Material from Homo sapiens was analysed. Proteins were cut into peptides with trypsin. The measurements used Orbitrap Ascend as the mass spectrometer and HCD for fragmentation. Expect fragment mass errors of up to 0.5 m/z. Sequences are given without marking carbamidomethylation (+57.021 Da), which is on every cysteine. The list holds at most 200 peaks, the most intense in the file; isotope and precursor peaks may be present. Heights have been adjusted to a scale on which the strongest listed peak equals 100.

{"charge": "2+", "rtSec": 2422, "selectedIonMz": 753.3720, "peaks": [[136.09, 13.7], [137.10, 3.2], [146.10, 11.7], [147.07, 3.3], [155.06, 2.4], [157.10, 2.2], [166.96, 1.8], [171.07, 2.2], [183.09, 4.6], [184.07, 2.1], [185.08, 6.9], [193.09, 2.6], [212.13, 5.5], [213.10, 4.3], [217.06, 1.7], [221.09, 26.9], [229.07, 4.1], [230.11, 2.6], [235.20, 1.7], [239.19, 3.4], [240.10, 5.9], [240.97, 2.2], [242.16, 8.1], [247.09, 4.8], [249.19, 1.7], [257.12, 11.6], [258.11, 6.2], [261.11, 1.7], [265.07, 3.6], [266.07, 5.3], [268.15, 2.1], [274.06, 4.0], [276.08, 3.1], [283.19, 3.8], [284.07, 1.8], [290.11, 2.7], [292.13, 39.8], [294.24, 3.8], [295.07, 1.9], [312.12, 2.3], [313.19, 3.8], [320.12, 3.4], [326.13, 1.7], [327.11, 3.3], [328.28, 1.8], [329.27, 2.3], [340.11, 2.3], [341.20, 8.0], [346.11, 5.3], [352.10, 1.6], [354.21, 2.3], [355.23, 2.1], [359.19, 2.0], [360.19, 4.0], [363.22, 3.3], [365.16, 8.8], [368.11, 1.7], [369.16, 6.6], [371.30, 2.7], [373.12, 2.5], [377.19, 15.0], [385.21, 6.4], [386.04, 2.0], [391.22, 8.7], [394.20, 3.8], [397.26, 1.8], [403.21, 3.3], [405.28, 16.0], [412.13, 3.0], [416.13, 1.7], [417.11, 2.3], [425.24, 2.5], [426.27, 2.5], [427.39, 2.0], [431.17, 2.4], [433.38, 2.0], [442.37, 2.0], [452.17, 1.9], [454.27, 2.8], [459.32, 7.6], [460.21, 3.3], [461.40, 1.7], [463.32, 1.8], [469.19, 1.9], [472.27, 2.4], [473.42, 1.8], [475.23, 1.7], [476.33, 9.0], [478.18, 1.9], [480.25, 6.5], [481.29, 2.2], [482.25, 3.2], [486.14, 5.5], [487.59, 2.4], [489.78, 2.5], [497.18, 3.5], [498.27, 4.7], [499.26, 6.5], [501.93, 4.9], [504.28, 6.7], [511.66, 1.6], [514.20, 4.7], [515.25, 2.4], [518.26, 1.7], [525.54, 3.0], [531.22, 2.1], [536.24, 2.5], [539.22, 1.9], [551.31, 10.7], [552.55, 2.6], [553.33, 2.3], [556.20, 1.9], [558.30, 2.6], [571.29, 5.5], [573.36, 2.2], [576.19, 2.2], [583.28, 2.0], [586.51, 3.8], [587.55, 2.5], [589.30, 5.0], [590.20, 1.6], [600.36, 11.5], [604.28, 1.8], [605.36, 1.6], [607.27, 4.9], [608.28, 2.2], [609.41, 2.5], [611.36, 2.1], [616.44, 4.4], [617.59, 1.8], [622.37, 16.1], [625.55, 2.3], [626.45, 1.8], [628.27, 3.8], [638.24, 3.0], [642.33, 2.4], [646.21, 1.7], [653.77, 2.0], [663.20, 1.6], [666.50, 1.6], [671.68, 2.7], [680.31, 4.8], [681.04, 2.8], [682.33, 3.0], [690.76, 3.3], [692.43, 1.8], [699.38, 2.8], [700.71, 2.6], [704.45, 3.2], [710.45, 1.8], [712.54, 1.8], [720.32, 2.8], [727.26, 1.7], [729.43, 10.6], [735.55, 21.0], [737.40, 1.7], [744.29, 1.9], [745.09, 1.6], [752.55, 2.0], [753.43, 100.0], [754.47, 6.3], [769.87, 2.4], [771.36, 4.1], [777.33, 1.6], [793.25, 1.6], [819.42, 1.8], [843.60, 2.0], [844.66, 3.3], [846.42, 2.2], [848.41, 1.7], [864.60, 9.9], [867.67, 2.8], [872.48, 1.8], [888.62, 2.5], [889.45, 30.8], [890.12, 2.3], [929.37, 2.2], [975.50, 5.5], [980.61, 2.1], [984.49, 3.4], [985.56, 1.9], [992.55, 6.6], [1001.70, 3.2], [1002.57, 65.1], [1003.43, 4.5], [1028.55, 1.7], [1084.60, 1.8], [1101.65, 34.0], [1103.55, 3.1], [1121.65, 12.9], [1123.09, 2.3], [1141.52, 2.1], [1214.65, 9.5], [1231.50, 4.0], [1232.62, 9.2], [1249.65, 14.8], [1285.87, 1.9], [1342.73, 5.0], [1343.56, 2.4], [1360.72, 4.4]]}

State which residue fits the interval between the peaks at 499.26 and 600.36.
Between the peaks lies a gap of 101.10, matching threonine (T), for which the residue mass is 101.05.

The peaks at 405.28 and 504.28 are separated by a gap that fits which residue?
The difference is 99.00, which corresponds to valine (V), residue mass 99.07.

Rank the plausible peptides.
YGALVICETSEQK[+8.0142]
Certainty: 0.99
Next best: nothing close

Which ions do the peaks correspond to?
1002.57 (y8); 292.13 (b3); 1101.65 (y9); 889.45 (y7); 221.09 (b2); 405.28 (b4); 377.19 (a4); 600.36 (y5); 551.31 (y9 2+); 729.43 (y6); 1214.65 (y10); 476.33 (a5); 365.16 (y6 2+); 504.28 (b5); 499.26 (y4); 1342.73 (y12); 1003.43 (y8 iso1); 283.19 (y2); 984.49 (y8-H2O); 1343.56 (y12 iso1); 1084.60 (y9-NH3)

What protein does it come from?
Elongation factor Ts, mitochondrial (TSFM, P43897), residues 234 to 246.

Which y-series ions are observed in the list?
y2, y4, y5, y6, y7, y8, y9, y10 and y12.

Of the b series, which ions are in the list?
b2, b3, b4 and b5.

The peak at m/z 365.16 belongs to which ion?
At m/z 365.16: y6 2+, corresponding to the last 6 residues (ETSEQK), charge 2+.